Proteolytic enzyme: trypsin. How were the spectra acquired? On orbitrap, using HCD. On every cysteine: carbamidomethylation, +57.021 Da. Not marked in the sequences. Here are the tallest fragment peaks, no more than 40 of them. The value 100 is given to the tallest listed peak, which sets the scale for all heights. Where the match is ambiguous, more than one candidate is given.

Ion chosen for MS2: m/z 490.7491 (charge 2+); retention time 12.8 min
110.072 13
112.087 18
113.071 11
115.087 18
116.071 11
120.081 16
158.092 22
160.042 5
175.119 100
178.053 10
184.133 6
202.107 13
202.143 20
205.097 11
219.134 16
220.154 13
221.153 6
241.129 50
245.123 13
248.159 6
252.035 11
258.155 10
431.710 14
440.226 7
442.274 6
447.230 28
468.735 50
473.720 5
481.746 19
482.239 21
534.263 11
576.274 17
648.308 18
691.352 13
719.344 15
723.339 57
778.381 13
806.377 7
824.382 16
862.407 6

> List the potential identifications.
TRFENASR
Assignment confidence: 0.99

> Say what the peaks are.
175.119 = y1 | 723.339 = y6 | 241.129 = b2-17 | 447.230 = y4 | 158.092 = y1-17 | 482.239 = prec-17^2+ | 481.746 = prec-18^2+ | 648.308 = b5 | 112.087 = imm(R-17) | 576.274 = y5 | 120.081 = imm(F) | 719.344 = b6 | 431.710 = y7-17^2+ | 778.381 = a7 | 245.123 = y2-17 | 691.352 = a6 | 534.263 = b4 | 258.155 = b2 | 806.377 = b7 | 440.226 = y7^2+ | 862.407 = y7-17

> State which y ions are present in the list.
y1, y4, y5, y6 and y7.

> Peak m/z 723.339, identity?
At m/z 723.339 the ion is y6, which denotes the last 6 residues (FENASR), charge 1+.

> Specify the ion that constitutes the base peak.
Peak at m/z 175.119, assigned y1: the last residue (R), charge 1+.

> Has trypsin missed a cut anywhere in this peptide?
1, C-terminal to R2.